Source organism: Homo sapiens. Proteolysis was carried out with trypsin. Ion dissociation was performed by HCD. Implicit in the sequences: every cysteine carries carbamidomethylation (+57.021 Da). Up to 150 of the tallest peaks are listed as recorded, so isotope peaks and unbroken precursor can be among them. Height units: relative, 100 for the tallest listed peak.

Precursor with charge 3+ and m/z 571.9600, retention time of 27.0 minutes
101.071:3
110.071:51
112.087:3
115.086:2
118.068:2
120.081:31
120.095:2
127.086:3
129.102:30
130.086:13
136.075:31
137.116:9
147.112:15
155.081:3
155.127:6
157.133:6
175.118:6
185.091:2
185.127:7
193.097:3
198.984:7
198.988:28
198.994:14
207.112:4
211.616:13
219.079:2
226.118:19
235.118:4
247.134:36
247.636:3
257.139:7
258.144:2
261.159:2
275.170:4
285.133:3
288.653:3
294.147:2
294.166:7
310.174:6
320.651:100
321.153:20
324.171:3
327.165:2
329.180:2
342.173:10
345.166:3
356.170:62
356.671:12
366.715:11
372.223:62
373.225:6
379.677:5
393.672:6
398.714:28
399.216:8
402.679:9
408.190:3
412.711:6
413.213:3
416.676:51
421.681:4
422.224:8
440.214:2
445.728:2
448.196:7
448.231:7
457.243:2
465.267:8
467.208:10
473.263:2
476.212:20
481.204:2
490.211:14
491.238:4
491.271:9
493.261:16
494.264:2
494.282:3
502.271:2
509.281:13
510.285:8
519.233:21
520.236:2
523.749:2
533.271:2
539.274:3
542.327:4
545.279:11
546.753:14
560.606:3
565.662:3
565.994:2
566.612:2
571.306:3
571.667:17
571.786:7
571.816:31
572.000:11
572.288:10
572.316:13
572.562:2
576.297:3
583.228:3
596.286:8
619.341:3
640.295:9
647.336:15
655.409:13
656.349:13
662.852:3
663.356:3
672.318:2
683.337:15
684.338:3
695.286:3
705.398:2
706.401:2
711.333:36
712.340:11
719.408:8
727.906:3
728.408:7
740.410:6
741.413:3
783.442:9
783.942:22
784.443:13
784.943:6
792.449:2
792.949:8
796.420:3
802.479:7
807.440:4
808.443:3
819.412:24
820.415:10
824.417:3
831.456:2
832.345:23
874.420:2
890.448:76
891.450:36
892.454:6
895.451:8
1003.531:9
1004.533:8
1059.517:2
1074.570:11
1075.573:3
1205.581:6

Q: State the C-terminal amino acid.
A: Lysine (K).

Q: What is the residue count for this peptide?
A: 14 amino acid residues.

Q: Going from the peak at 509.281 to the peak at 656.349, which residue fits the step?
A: That is a gap of 147.068, so it matches phenylalanine (F) (residue mass 147.068).

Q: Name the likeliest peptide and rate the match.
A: RHQAM[Oxidation]AIAYFHPQK [very strong]

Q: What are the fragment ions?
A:
m/z 320.65: b5^2
m/z 890.45: y7
m/z 372.22: y3
m/z 356.17: b6^2
m/z 110.07: immonium H
m/z 247.13: b4^2
m/z 891.45: y7 13C
m/z 711.33: b6
m/z 136.08: immonium Y
m/z 120.08: immonium F
m/z 129.10: y1-18
m/z 819.41: y6
m/z 519.23: internal AYFH
m/z 321.15: b5^2 13C
m/z 226.12: internal PQ
m/z 493.26: b4
m/z 147.11: y1
m/z 683.34: a6
m/z 647.34: b6-64
m/z 509.28: y4
m/z 130.09: y1-17
m/z 656.35: y5
m/z 211.62: b3^2
m/z 356.67: b6^2 13C
m/z 712.34: b6 13C
m/z 1074.57: y9
m/z 820.42: y6 13C
m/z 1003.53: y8
m/z 640.30: b5
m/z 491.27: y4-18
m/z 1004.53: y8 13C
m/z 422.22: b3
m/z 895.45: b8
m/z 510.29: y4 13C
m/z 465.27: a4
m/z 294.17: b2
m/z 448.23: b8^2
m/z 448.20: internal YFH
m/z 185.13: internal AI
m/z 257.14: internal FH-28
m/z 412.71: b7^2
m/z 1205.58: b10
m/z 157.13: internal AI-28
m/z 373.23: y3 13C
m/z 892.45: y7 13C2
m/z 275.17: y2
m/z 235.12: internal HP
m/z 112.09: immonium R-17
m/z 576.30: b5-64
m/z 247.64: b4^2 13C
m/z 824.42: b7
m/z 1075.57: y9 13C
m/z 101.07: immonium Q
m/z 684.34: a6 13C
m/z 285.13: internal FH
m/z 796.42: a7
m/z 413.21: b7^2 13C
m/z 831.46: b8-64
m/z 502.27: y8^2
m/z 520.24: internal AYFH 13C
m/z 219.08: internal AM[Oxidation]
m/z 258.14: internal FH-28 13C
m/z 445.73: y7^2
m/z 494.26: b4 13C

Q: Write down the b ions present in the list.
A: b2, b3, b4, b5, b6, b7, b8 and b10.

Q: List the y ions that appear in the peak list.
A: y1, y2, y3, y4, y5, y6, y7, y8 and y9.

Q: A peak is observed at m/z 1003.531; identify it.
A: That peak, m/z 1003.531, is y8: the last 8 residues (IAYFHPQK), charge 1+.